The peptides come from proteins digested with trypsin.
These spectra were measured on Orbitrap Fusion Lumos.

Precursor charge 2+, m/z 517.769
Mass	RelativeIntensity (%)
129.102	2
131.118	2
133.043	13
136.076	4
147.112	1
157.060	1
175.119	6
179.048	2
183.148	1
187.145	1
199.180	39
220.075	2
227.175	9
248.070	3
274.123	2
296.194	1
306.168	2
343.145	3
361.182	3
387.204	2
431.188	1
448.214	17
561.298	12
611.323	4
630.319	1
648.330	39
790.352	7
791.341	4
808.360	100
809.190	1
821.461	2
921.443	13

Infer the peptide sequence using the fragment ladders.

Converting the precursor at m/z 517.769 (2+) to neutral mass gives 1033.523 Da.

Beginning at water plus a proton (19.018), read the y ions from the C-terminus:
y1 175.119: +156.101 = R
y? 361.182: +186.063 = a gap that could be W, or A + D, or E + G
y? 448.214: +87.032 = S
y? 561.298: +113.084 = L/I
y? 648.330: +87.032 = S
y? 808.360: +160.030 = C(+57.02)
y? 921.443: +113.083 = L/I
Last y -> MH+ (whole peptide): 113.09 = L/I

Start at 1.007 (a proton) and follow the b series from the N-terminus:
b2 227.175: +226.168 = a gap consistent with L/I + L/I
b3 387.204: +160.029 = C(+57.02)

What the steps support is LLC[Carbamidomethyl]SLS[186.063]R; they leave the rest open. I and L are not distinguished.

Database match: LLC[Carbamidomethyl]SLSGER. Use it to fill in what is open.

GE accounts for the 186.063 gap (calc. 186.064).
Whole peptide: calculated 1033.523 Da, measured 1033.523.

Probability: 0.99
Assigned peaks: 133.04 is immonium C(cam); 175.12 is y1; 199.18 is a2; 220.08 is internal C[Carbamidomethyl]S-28; 227.18 is b2; 248.07 is internal C[Carbamidomethyl]S; 274.12 is internal LC[Carbamidomethyl]; 361.18 is y3; 387.20 is b3; 431.19 is y4-17; 448.21 is y4; 561.30 is y5; 630.32 is y6-18; 648.33 is y6; 790.35 is y7-18; 791.34 is y7-17; 808.36 is y7; 921.44 is y8